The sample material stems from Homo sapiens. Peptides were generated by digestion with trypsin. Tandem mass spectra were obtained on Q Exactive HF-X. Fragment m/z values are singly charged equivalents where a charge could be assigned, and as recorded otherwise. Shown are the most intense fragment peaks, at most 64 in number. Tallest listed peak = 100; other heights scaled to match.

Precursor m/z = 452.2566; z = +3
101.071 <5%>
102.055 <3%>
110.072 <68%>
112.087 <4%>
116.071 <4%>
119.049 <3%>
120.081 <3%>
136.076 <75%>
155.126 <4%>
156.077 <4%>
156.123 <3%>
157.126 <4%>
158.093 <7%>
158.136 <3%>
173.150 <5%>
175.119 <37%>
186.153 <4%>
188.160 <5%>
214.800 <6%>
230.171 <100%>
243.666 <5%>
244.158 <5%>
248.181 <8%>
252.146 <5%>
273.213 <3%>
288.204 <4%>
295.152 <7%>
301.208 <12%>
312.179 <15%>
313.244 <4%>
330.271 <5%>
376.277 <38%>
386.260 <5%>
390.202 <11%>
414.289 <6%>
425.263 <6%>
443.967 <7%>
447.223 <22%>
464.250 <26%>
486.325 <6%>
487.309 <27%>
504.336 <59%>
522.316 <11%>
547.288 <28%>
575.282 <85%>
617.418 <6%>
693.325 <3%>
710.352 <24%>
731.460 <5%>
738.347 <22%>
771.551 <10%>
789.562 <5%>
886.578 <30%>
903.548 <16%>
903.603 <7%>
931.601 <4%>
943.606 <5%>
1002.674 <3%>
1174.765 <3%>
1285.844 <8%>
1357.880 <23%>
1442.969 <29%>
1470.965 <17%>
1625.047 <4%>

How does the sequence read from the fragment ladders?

Given a precursor m/z of 452.2566 and a charge of 3+, the neutral mass equals 1353.748 Da.

y ions in order from the C-terminus, measured from water plus a proton (19.018):
y1 376.277: +357.259 = K(+229.16)
y2 504.336: +128.059 = Q
y3 617.418: +113.082 = L/I
Delta (MH+ - last y): 737.34 = an open gap

The b series goes from the N-terminus, and its starting value is a proton (1.007):
b1 390.202: +389.195 = C(+57.02) with the terminal +229.16
b2 447.223: +57.021 = G
b3 575.282: +128.059 = Q
b4 738.347: +163.065 = Y
MH+ less water exceeds the last b ion by 598.40, corresponding to an open gap

The spectrum matches [TMT6plex]-C[Carbamidomethyl]GQYIQK[TMT6plex], whose calculated mass is 1353.748 Da. The steps do not tell L from I, so the letters chosen there are not shown by the ladders.

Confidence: very strong, 99%
Fragment annotation: 101.071 -> immonium Q; 136.076 -> immonium Y; 230.171 -> whole tag; 244.158 -> y2-NH3^2; 376.277 -> y1; 390.202 -> b1; 447.223 -> b2; 486.325 -> y2-H2O; 487.309 -> y2-NH3; 504.336 -> y2; 547.288 -> a3; 575.282 -> b3; 617.418 -> y3; 710.352 -> a4; 738.347 -> b4